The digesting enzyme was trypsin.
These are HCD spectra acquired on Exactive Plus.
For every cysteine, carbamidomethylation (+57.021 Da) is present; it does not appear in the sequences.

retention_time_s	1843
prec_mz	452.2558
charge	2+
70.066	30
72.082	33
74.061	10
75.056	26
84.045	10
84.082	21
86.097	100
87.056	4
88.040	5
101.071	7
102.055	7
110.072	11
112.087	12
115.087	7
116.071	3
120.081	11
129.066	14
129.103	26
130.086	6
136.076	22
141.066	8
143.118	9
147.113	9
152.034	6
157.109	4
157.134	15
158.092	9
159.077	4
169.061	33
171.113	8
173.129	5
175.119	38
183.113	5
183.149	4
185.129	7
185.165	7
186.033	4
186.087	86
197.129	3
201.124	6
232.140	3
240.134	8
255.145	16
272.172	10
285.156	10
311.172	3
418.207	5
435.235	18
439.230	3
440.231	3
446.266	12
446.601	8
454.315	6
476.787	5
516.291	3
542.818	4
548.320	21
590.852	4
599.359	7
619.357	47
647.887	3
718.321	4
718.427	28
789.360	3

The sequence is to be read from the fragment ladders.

Precursor record: m/z 452.2558 | charge 2+ | neutral mass 902.497 Da.

Here is the y series, read from the C-terminus and starting from water plus a proton (19.018):
y1 175.119: +156.101 = R
y2 272.172: +97.053 = P
y3 435.235: +163.063 = Y
y4 548.320: +113.085 = L/I
y5 619.357: +71.037 = A
y6 718.427: +99.070 = V
From the last y ion to the intact peptide (MH+): 185.08 = a gap that could be A + N, or G + Q

b ladder, read from the N-terminal end, beginning with a proton (1.007):
b2 186.087: +185.080 = a gap that could be A + N, or G + Q
b3 285.156: +99.069 = V

Sequence with mass gaps: <gap 185.080>VALYPR. I and L are not distinguished.

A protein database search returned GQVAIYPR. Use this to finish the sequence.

185.080 = GQ (calculated 185.080)
Total: 902.497 Da calculated, 902.497 Da from the precursor.

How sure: secure, 99%
Peak labels:
- immonium L/I, 86.097
- b2, 186.087
- y5, 619.357
- y1, 175.119
- immonium V, 72.082
- b2-NH3, 169.061
- immonium P, 70.066
- y6, 718.427
- immonium Y, 136.076
- y4, 548.320
- y3, 435.235
- y2-NH3, 255.145
- int AI-CO, 157.134
- immonium R-NH3, 112.087
- y2, 272.172
- immonium Q-NH3, 84.045
- b3, 285.156
- a2, 158.092
- int VA-CO, 143.118
- int VA, 171.113
- int AI, 185.129
- immonium Q, 101.071
- y3-NH3, 418.207
- y1-H2O, 157.109